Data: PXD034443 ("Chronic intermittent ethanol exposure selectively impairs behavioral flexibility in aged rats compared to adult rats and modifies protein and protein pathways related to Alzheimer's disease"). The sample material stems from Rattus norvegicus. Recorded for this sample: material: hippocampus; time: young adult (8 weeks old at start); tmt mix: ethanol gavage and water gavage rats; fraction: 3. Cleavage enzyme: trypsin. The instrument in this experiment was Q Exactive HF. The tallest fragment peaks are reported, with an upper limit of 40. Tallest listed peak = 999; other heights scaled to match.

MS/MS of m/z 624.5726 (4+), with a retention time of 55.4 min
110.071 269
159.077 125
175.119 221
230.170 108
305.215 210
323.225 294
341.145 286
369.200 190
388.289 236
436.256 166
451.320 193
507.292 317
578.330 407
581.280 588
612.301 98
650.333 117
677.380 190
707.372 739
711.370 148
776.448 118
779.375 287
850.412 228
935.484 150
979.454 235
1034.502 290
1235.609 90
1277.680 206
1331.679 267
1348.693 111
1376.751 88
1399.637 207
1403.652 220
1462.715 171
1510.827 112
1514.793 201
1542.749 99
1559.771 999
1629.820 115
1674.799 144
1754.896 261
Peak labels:
* 175.119 = y1 +R
* 369.200 = y3 +GH
* 581.280 = y5 +PD
* 1034.502 = y9
* 1235.609 = b8
* 1348.693 = b9 +L
* 341.145 = PQD internal
* 110.071 = imm H
* 305.215 = whole tag
Sequences that fit: {"ETGEK[+304.2071]EEQLIPQDIPDGHR": "90%"}
PTMs: a TMTpro tag on K5; Monoisotopic mass: 2494.2624 Da; Precursor mass error: -0.5 ppm; Explained intensity: 24%; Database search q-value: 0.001; From protein: Family with sequence similarity 117, member B (Fam117b, F1M8D5); Location: 354-372; Taxon: Rattus norvegicus; Precursor neutral mass: 2494.261 Da; Residues whose order the peaks leave open: E1-Q8, P11-I14, P15-D16, G17-H18